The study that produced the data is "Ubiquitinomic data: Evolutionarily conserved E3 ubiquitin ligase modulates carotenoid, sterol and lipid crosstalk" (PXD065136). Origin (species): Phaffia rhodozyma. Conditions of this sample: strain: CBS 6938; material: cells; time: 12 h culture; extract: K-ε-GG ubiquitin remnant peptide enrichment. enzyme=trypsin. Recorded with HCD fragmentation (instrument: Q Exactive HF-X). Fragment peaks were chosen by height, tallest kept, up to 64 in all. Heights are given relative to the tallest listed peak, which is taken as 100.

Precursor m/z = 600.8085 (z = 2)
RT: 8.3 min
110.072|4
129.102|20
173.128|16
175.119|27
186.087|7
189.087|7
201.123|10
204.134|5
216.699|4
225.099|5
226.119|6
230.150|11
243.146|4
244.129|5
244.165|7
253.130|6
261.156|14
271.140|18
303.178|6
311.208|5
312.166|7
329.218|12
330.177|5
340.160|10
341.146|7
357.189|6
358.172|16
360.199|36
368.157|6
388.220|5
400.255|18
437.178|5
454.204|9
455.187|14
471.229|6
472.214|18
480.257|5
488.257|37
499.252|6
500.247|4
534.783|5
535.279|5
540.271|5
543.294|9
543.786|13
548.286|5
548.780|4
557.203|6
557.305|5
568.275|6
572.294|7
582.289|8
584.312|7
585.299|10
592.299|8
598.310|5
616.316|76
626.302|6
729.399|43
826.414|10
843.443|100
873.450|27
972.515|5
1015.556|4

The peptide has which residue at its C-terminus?
R, that is, arginine.

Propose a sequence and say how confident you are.
DK(+114.04)NIQQGQR
Confidence in the match: confident, 99%

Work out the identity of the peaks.
175.119 -> y1, 186.087 -> int(QG), 303.178 -> y2, 330.177 -> a2, 340.160 -> b2-H2O, 341.146 -> b2-NH3, 357.189 -> int(K(+114.04)N), 358.172 -> b2, 360.199 -> y3, 454.204 -> b3-H2O, 455.187 -> b3-NH3, 471.229 -> y4-NH3, 472.214 -> b3, 488.257 -> y4, 534.783 -> y8-NH3++, 543.294 -> y8++, 557.305 -> a4, 568.275 -> b4-NH3, 585.299 -> b4, 592.299 -> prec-NH3++, 616.316 -> y5, 729.399 -> y6, 826.414 -> y7-NH3, 843.443 -> y7

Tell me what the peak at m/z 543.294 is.
That's y8++ at m/z 543.294, in other words the last 8 residues (KNIQQGQR), charge 2+.